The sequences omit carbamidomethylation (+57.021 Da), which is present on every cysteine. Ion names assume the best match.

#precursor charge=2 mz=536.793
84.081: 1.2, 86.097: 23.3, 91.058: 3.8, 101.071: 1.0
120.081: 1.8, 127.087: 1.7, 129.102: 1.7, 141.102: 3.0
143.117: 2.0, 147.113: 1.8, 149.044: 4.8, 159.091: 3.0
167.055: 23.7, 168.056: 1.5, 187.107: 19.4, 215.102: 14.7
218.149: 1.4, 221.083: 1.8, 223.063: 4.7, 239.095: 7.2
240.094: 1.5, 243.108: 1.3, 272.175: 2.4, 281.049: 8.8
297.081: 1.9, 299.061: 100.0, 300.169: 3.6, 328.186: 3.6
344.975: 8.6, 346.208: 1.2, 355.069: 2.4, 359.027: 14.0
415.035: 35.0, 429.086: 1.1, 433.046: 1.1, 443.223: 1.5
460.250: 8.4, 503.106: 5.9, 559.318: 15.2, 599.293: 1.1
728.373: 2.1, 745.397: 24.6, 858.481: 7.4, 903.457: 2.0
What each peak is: 147.113 -> y1 | 218.149 -> y2 | 346.208 -> y3 | 460.250 -> y4 | 559.318 -> y5 | 745.397 -> y6 | 858.481 -> y7 | 215.102 -> b2 | 328.186 -> b3 | 129.102 -> y1-H2O | 443.223 -> y4-NH3 | 728.373 -> y6-NH3 | 187.107 -> a2 | 84.081 -> immonium K-NH3 | 86.097 -> immonium L/I | 101.071 -> immonium Q | 159.091 -> immonium W
Top hit: DVIWVNQAK
Conf.: 99%
Mods: none | Elemental formula: C49H77N13O14 | Theoretical neutral mass: 1071.5713 Da | Backbone bonds with an ion: 7 of 8 | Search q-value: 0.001 | Source protein: Arginine deiminase (arcA, P13981) | Position in protein: 44-52 | Measured neutral mass: 1071.571 Da | Order not fixed by the main ion series: D1-V2

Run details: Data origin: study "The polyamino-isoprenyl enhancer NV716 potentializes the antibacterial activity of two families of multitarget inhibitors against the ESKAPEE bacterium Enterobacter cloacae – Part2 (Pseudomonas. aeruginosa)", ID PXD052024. The sample material stems from Pseudomonas aeruginosa BWHPSA046. The sample: strain: PAO1; material: total cell lysate; extract: streptavidin enrichment of desthiobiotin-clicked proteins. Digestion of the proteins employed trypsin. MS instrument: Q Exactive Plus. These are deconvoluted peaks, so an ion of higher charge, the precursor included, can appear at its 1+ m/z.